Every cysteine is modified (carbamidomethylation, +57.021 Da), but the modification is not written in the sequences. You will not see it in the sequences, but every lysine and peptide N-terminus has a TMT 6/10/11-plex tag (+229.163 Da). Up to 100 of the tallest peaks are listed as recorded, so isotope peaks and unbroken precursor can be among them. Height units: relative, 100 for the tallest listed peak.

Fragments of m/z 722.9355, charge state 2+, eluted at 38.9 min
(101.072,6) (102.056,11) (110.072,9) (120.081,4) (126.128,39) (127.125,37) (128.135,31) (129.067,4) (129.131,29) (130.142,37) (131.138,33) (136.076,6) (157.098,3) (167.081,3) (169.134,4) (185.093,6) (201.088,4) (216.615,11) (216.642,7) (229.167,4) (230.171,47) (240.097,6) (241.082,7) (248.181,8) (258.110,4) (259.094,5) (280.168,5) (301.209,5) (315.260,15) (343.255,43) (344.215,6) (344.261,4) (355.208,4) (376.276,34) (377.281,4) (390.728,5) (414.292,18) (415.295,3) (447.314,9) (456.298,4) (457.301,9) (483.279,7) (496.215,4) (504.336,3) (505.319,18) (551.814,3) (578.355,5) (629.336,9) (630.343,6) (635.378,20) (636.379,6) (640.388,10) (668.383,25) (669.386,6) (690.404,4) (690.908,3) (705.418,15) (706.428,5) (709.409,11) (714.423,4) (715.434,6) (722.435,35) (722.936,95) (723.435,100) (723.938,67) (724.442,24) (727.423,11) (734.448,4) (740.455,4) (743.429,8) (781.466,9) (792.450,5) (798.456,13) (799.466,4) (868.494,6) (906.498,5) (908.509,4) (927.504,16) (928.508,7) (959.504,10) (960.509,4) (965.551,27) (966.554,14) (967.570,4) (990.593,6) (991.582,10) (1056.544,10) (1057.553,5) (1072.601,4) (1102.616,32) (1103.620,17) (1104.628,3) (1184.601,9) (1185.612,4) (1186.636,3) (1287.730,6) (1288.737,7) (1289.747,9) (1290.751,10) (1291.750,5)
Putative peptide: LPVNSPMTK, secure, 99%
Modified residues: only the fixed ones; Formula: C59[13C]8H115N13[15N]2O17S; Calculated monoisotopic mass: 1443.8525 Da; Precursor error: +2.7 ppm; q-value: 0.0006; From protein: Chromogranin-A (Chga, P10354); Location: 19-27; Species: Rattus norvegicus
Ions assigned: 376.28 y(1), 705.42 y(4), 792.45 y(5), 906.50 y(6), 1102.62 y(8), 551.81 y(8)²⁺, 343.26 b(1), 740.46 b(5), 315.26 a(1), 714.42 prec-NH3²⁺, 722.94 prec²⁺, 230.17 intact tag, 126.13 tag reporter, 127.13 tag reporter, 128.14 tag reporter, 129.13 tag reporter, 130.14 tag reporter, 131.14 tag reporter, 344.26 b(1) iso1, 377.28 y(1) iso1, 706.43 y(4) iso1, 723.44 prec²⁺ iso1, 723.94 prec²⁺ iso2, 724.44 prec²⁺ iso3, 1103.62 y(8) iso1, 1104.63 y(8) iso2

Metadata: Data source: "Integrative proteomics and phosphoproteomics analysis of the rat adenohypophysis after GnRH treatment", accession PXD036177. In terms of species, the sample is from Rattus norvegicus. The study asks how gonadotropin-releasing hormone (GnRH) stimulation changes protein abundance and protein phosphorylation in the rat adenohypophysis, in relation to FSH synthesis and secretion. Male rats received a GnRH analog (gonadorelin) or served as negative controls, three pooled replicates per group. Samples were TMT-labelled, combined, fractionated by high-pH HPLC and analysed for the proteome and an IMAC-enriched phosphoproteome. Sample conditions: material: adenohypophysis; multiplexed conditions: negative control and GnRH (gonadorelin) treated. The protein sample was treated with trypsin for digestion. Instrument: Q Exactive HF, HCD.